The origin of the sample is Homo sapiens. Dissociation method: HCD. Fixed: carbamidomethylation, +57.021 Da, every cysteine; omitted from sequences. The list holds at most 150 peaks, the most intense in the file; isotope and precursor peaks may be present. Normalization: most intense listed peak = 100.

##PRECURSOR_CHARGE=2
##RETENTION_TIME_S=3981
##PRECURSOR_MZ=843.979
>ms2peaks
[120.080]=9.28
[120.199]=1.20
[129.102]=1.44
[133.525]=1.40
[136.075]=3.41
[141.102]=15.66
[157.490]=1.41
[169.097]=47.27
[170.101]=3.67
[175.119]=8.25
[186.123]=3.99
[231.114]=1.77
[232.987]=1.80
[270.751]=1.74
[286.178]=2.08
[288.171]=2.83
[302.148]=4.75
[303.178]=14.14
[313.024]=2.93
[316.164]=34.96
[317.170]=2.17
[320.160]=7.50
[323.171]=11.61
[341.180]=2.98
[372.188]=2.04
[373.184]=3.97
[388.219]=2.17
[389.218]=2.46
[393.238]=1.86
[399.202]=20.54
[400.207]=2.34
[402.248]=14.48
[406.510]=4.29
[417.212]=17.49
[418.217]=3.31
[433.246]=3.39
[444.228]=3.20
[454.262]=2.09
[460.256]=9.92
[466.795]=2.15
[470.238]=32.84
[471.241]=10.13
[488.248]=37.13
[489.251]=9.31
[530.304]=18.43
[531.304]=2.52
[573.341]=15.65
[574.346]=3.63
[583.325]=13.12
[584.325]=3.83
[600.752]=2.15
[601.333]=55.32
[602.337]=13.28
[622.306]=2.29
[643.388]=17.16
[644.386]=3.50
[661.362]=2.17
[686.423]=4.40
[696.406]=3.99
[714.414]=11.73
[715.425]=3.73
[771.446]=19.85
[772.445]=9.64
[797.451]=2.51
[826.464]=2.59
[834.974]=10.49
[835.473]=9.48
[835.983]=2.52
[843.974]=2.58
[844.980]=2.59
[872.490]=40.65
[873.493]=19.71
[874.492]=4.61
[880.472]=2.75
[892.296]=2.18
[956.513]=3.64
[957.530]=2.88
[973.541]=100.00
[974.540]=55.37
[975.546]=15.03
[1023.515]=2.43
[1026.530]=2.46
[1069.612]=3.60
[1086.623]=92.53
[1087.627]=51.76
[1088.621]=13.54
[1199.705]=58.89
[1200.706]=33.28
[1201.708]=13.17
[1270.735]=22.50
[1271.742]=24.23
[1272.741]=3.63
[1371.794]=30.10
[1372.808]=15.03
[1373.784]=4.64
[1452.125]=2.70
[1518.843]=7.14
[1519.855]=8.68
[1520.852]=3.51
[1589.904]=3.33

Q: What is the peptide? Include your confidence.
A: PAFTALLTTQLQVQR (high, 99%)

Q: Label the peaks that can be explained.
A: 120.080 = immonium F; 141.102 = a2; 169.097 = b2; 170.101 = b2+i; 175.119 = y1; 286.178 = int. TAL; 288.171 = a3; 302.148 = int. AFT-H2O; 303.178 = y2; 316.164 = b3; 317.170 = b3+i; 320.160 = int. AFT; 389.218 = a4; 399.202 = b4-H2O; 400.207 = b4-H2O+i; 402.248 = y3; 417.212 = b4; 418.217 = b4+i; 433.246 = int. FTAL; 460.256 = a5; 470.238 = b5-H2O; 471.241 = b5-H2O+i; 488.248 = b5; 489.251 = b5+i; 530.304 = y4; 531.304 = y4+i; 573.341 = a6; 574.346 = a6+i; 583.325 = b6-H2O; 584.325 = b6-H2O+i; 601.333 = b6; 602.337 = b6+i; 643.388 = y5; 644.386 = y5+i; 686.423 = a7; 696.406 = b7-H2O; 714.414 = b7; 771.446 = y6; 772.445 = y6+i; 797.451 = b8-H2O; 834.974 = prec-H2O^2; 835.473 = prec-H2O^2+i; 843.974 = prec^2; 872.490 = y7; 873.493 = y7+i; 874.492 = y7+2i; 956.513 = y8-NH3; 973.541 = y8; 974.540 = y8+i; 975.546 = y8+2i; 1086.623 = y9; 1087.627 = y9+i; 1088.621 = y9+2i; 1199.705 = y10; 1200.706 = y10+i; 1201.708 = y10+2i; 1270.735 = y11; 1271.742 = y11+i; 1272.741 = y11+2i; 1371.794 = y12; 1372.808 = y12+i; 1589.904 = y14

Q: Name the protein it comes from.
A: Cysteine-rich secretory protein 2 (CRISP2, P16562), residues 24 to 38.

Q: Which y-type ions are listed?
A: y1, y2, y3, y4, y5, y6, y7, y8, y9, y10, y11, y12 and y14.